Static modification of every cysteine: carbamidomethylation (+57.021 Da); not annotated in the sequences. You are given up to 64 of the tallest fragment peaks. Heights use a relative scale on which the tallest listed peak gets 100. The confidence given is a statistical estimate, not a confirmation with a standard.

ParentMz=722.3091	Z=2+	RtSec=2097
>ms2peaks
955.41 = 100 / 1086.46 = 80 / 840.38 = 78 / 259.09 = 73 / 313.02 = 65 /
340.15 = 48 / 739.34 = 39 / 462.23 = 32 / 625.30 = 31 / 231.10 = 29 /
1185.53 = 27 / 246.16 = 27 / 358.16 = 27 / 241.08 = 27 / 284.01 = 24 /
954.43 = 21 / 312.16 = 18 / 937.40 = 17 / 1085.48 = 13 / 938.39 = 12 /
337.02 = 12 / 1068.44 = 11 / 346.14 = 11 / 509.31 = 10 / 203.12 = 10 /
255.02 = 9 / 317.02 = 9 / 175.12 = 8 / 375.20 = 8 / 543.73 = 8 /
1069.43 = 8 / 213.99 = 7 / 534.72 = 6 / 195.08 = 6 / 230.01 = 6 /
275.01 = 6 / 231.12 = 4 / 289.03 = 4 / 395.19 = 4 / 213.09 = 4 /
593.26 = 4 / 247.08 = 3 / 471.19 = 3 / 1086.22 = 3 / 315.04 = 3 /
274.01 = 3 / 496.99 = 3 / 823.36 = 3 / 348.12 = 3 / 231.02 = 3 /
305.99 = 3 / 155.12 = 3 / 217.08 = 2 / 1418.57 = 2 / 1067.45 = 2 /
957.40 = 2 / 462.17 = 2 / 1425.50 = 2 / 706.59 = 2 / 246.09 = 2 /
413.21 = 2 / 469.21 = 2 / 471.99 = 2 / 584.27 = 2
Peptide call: EEVMN[+0.9840]TNYSEAR (firm)
Modifications: deamidation on N5 | Molecular formula: C58H90N16O25S | Calculated mass: 1442.5984 Da | Precursor mass error: +3.7 ppm | From protein: Transmembrane protein 51 (TMEM51, Q9NW97) | Position in protein: 135-146 | Organism: Homo sapiens
Labelled peaks:
| m/z | ion |
|---|---|
| 175.12 | y1 |
| 203.12 | internal-VM-CO |
| 217.08 | internal-N[+0.9840]T |
| 231.10 | a2 |
| 231.12 | internal-VM |
| 241.08 | b2-H2O |
| 246.16 | y2 |
| 247.08 | internal-MN[+0.9840] |
| 259.09 | b2 |
| 340.15 | b3-H2O |
| 346.14 | internal-VMN[+0.9840] |
| 348.12 | internal-MN[+0.9840]T |
| 358.16 | b3 |
| 375.20 | y3 |
| 462.17 | internal-MN[+0.9840]TN |
| 462.23 | y4 |
| 469.21 | y8-H2O++ |
| 471.19 | b4-H2O |
| 534.72 | y9-H2O++ |
| 543.73 | y9++ |
| 584.27 | y10-H2O++ |
| 593.26 | y10++ |
| 625.30 | y5 |
| 739.34 | y6 |
| 823.36 | y7-NH3 |
| 840.38 | y7 |
| 937.40 | y8-H2O |
| 938.39 | y8-NH3 |
| 955.41 | y8 |
| 1068.44 | y9-H2O |
| 1086.46 | y9 |
| 1185.53 | y10 |

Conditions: Derived from Homo sapiens. Fragmented using HCD.